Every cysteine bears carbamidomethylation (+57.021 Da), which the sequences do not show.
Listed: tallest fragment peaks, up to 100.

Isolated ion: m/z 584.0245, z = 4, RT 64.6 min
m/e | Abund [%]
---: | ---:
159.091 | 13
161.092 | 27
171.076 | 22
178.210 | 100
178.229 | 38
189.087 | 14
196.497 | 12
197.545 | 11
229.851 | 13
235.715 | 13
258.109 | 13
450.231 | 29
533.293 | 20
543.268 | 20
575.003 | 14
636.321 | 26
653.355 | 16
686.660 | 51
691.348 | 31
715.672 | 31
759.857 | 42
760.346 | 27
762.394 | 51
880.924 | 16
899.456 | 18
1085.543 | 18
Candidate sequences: {"TSSPAEK[GG]SCSVWHAASGLMGR": "99%"}
Mods: a diglycine remnant of ubiquitin on K7 | Molecular formula: C96H153N31O33S2 | Calculated mass: 2332.0688 Da | Error: +0.0 ppm | Protein: Synaptosomal-associated protein 47 (SNAP47, Q5SQN1) | Organism: Homo sapiens | Neutral mass: 2332.069 Da | Stretches of unproven order: T1-S2, P4-E6, S8-C9, S10-V11, A15-S16, G17-R21
Fragment assignments: 686.660 is y18+++, 762.394 is y8, 759.857 is y14++, 691.348 is y7, 715.672 is y19+++, 450.231 is y9++, 161.092 is a2, 636.321 is y12++, 171.076 is b2-H2O, 543.268 is y10++, 533.293 is y5, 899.456 is y9, 1085.543 is y10, 880.924 is y15++, 189.087 is b2, 258.109 is b3-H2O, 159.091 is imm. W

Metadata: This one is from Homo sapiens. Conditions of this sample: strain: HEK293T; material: cells; genotype: mysterin RING finger and RZ finger mutant (H4014N/H4509A) overexpression; extract: K-ε-GG ubiquitin remnant peptide enrichment. Digestion: trypsin. The mass spectrometer used was Orbitrap Fusion Lumos, with HCD as the fragmentation method.